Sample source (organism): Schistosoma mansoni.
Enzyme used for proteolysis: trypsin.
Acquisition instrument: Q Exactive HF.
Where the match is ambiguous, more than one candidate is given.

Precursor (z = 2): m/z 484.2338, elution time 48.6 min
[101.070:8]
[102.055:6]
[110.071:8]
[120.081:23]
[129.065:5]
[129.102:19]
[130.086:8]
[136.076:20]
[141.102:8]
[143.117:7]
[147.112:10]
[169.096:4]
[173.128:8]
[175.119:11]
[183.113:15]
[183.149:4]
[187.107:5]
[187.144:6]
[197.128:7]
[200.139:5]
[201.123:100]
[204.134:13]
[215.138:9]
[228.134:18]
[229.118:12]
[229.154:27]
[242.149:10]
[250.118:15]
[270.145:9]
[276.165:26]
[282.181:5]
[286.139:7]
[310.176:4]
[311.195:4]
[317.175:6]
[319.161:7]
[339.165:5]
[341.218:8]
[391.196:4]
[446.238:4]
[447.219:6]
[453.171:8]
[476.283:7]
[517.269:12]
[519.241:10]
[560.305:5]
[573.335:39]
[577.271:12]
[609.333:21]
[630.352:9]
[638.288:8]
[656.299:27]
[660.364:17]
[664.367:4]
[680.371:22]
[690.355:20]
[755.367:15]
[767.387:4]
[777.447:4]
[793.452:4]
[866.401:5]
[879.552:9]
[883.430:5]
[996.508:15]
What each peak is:
m/z 136.076: Imm-Y
m/z 175.119: y1
m/z 250.118: a2
m/z 276.165: y2
m/z 391.196: b3
m/z 577.271: b4
m/z 690.355: y5
Shortlist:
* NYLWDTR: strong, 90%
Formula: C44H62N12O13; Precursor mass error: -3.0 ppm; Intensity explained: 14%; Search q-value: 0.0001; Protein: Hypotheticial protein (A0A3Q0KNE2); Residues: 49-55; Organism: Schistosoma mansoni; Measured neutral mass: 966.453 Da; Residues whose order the peaks leave open: N1-Y2